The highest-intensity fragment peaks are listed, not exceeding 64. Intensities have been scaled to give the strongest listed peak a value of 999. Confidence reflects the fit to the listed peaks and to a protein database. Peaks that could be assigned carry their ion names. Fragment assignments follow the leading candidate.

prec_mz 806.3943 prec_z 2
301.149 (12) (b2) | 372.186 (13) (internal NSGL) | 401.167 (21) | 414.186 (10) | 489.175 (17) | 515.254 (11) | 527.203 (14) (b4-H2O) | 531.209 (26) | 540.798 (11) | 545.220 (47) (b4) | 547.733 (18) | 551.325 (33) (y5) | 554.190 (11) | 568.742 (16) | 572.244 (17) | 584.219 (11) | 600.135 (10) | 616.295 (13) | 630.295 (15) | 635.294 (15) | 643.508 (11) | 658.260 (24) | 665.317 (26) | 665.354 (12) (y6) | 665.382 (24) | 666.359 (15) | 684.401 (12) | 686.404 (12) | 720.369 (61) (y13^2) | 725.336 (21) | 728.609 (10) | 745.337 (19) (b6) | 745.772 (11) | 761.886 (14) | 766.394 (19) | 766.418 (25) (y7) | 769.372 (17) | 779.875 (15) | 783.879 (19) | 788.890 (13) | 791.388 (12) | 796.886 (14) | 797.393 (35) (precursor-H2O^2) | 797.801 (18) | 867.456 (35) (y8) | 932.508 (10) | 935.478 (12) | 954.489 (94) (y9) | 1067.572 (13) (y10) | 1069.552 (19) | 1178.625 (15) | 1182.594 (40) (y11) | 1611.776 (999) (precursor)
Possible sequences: {"[Carbamidomethyl]-DKEDLSTTNSGLFK": "80%", "D[Carbamidomethyl]KEDLSTTNSGLFK": "5%"}
Positional isomers that this scan does not fully resolve.
From protein: Calcium-binding and spermatid-specific protein 1 (Cabs1, Q8C633)
Taxon: Mus musculus
Neutral mass: 1610.774 Da

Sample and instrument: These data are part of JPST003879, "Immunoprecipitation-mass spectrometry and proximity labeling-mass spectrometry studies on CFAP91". The biological source of the sample is Mus musculus. The sample: method: nanoLC-MS/MS, timsTOF Pro. For digestion, trypsin was used.